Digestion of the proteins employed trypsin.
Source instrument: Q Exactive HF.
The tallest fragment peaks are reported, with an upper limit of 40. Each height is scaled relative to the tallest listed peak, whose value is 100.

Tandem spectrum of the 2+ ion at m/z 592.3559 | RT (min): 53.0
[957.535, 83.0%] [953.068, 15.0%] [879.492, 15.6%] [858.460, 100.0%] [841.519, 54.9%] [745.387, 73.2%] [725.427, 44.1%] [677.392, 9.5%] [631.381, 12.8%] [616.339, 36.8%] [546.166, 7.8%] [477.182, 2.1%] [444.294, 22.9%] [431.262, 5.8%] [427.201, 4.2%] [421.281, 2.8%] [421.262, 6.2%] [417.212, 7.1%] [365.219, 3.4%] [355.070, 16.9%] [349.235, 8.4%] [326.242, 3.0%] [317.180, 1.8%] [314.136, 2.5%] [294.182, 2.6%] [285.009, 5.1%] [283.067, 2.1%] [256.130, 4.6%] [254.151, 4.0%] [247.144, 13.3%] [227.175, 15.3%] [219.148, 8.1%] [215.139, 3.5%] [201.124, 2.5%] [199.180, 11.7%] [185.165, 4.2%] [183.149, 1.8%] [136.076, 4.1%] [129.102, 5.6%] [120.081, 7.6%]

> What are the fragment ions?
a2: 199.180
b2: 227.175
b3: 326.242
y4: 444.294
y6: 616.339
y7: 745.387
y8: 858.460
y9: 957.535

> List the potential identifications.
LLVLEGDGLVR
Certainty: 99%

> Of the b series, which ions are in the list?
b2 and b3.

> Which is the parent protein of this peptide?
ABC transporter domain-containing protein (CHLRE_06g265100v5, A0A2K3DMY4), residues 567 to 577.

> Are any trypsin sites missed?
The peptide contains none.